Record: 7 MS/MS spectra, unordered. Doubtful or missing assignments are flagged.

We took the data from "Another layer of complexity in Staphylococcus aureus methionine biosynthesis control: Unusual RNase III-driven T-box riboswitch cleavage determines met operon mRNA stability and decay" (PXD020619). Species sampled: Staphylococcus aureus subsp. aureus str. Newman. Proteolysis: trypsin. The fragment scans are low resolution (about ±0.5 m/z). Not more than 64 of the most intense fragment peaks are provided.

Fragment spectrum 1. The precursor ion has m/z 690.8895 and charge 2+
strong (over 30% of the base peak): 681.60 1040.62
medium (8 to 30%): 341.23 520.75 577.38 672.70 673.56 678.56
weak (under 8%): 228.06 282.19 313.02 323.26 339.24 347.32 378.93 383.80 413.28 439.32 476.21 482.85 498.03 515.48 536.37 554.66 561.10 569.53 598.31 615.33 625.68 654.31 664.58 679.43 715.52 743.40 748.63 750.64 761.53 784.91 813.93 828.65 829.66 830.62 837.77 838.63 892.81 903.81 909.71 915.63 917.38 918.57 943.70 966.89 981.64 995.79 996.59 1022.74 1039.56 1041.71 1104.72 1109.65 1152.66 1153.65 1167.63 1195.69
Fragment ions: 743.40 -> y6, 943.70 -> y8 +TV, 1040.62 -> y9 +P, 520.75 -> y9^2, 1153.65 -> y10 +I, 577.38 -> y10^2, 228.06 -> b2 +NL, 341.23 -> b3 +I, 282.19 -> y2-NH3, 323.26 -> b3-H2O, 681.60 -> p-H2O^2, 1041.71 -> y9 13C
Candidate peptides:
1. NLIPTVIETTNR[+10.0083]: likely
Observed mass: 1379.764 Da

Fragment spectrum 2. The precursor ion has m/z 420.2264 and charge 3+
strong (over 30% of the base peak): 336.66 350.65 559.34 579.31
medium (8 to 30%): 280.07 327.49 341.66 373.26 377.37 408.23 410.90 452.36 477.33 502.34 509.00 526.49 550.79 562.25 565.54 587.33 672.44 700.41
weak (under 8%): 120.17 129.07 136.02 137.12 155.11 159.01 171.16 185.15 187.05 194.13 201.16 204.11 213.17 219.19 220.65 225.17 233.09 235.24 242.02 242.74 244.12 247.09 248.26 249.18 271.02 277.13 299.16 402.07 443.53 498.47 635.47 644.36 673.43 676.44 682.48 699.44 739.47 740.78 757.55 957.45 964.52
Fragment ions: 155.11 -> y1 +K[+8.0142], 373.26 -> y3 +AF, 502.34 -> y4 +E, 559.34 -> y5 +G, 280.07 -> y5^2, 672.44 -> y6 +L, 336.66 -> y6^2, 964.52 -> y8 +YE, 550.79 -> y9^2 +K[+8.0142], 579.31 -> y10^2 +G, 159.01 -> b2 +TG, 587.33 -> b5 +K[+8.0142]YE, 700.41 -> b6 +L, 350.65 -> b6^2, 757.55 -> b7 +G, 957.45 -> b9 +EA, 277.13 -> b3-H2O, 682.48 -> b6-H2O, 341.66 -> b6-H2O^2, 136.02 -> Imm-Y, 673.43 -> y6 13C
Candidate peptides:
1. TGK[+8.0142]YELGEAFK[+8.0142]: near certain
Theoretical neutral mass: 1257.6576 Da
Observed mass: 1257.657 Da
Order not fixed by the main ion series: Y4-E5

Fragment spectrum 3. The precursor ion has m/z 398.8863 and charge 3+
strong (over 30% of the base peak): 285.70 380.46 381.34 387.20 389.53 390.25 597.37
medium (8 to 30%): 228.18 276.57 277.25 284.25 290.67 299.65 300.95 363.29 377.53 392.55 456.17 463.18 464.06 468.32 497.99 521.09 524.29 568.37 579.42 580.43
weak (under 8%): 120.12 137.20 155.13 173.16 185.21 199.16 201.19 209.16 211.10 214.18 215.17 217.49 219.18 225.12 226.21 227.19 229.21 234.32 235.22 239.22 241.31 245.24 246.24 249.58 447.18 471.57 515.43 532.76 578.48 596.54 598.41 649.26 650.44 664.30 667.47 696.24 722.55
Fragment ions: 155.13 -> y1 +K[+8.0142], 468.32 -> y4 +NAQ, 597.37 -> y5 +E, 392.55 -> y7^2 +SV, 456.17 -> y8^2 +Q, 524.29 -> y9^2 +K[+8.0142], 284.25 -> b2 +FK[+8.0142], 521.09 -> b9^2, 137.20 -> y1-H2O, 299.65 -> b5^2 or y5^2
Candidate peptides:
1. FK[+8.0142]QSVENAQK[+8.0142]: near certain
Theoretical neutral mass: 1193.6375 Da
Organism: Staphylococcus aureus
Observed mass: 1193.637 Da
Order not fixed by the main ion series: S4-V5, N7-Q9

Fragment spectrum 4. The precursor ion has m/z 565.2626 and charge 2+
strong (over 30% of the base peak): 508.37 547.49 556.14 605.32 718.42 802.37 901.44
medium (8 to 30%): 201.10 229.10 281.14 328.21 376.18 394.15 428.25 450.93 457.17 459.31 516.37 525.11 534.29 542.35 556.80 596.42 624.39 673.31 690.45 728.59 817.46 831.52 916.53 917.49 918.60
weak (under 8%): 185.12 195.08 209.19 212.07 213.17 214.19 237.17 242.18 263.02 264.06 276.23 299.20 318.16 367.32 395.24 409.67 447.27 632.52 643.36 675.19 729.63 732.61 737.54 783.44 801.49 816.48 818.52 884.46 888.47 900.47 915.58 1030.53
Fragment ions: 185.12 -> y1 +R[+10.0083], 242.18 -> y2 +G, 428.25 -> y4 +GE, 542.35 -> y5 +N, 673.31 -> y6 +M, 802.37 -> y7 +E, 901.44 -> y8 +V, 1030.53 -> y9 +E, 229.10 -> b2 +VE, 328.21 -> b3 +V, 457.17 -> b4 +E, 888.47 -> b8, 884.46 -> y8-NH3, 212.07 -> b2-NH3, 201.10 -> a2, 556.14 -> p-H2O^2
Candidate peptides:
1. VEVEMNGEGR[+10.0083]: near certain
Theoretical neutral mass: 1128.5109 Da
Organism: Staphylococcus aureus
Observed mass: 1128.511 Da
Order not fixed by the main ion series: G7-E8

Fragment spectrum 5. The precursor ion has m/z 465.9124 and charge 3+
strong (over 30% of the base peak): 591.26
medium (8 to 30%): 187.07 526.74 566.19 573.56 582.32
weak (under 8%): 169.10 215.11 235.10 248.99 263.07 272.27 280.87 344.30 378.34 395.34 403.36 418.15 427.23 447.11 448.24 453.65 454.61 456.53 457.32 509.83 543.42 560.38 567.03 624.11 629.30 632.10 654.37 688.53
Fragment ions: 543.42 -> y5, 526.74 -> y9^2, 591.26 -> y10^2 +E, 215.11 -> b2 +DV, 582.32 -> y10-H2O^2, 632.10 -> y11-H2O^2, 187.07 -> a2
Candidate peptides:
1. DVETR[+10.0083]LEFGSPK[+8.0142]: likely
Observed mass: 1394.715 Da

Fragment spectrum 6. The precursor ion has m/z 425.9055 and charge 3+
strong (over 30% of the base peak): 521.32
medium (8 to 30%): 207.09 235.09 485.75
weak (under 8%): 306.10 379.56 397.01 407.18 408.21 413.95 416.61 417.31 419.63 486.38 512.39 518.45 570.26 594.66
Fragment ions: 485.75 -> y9^2, 521.32 -> y10^2 +A, 235.09 -> b2 +SF, 306.10 -> b3 +A, 512.39 -> y10-H2O^2, 207.09 -> a2
Candidate peptides:
1. SFALVGGEHSK[+8.0142]K[+8.0142]: very likely
Theoretical neutral mass: 1274.6954 Da
Organism: Staphylococcus aureus
Observed mass: 1274.695 Da
Order not fixed by the main ion series: S1-F2, L4-K12

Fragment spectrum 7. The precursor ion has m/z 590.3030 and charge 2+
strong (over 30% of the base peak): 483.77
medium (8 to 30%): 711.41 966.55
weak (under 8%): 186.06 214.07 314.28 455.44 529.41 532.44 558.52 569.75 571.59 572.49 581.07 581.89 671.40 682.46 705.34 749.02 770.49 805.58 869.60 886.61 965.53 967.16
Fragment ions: 671.40 -> y5, 770.49 -> y6 +V, 966.55 -> y8 +PV, 483.77 -> y8^2, 214.07 -> b2 +NV, 186.06 -> a2, 711.41 -> a7
Candidate peptides:
1. NVPVVDDQQR[+10.0083]: very likely
Theoretical neutral mass: 1178.5919 Da
Organism: Staphylococcus aureus
Observed mass: 1178.591 Da
Order not fixed by the main ion series: N1-V2, P3-V4, D6-R10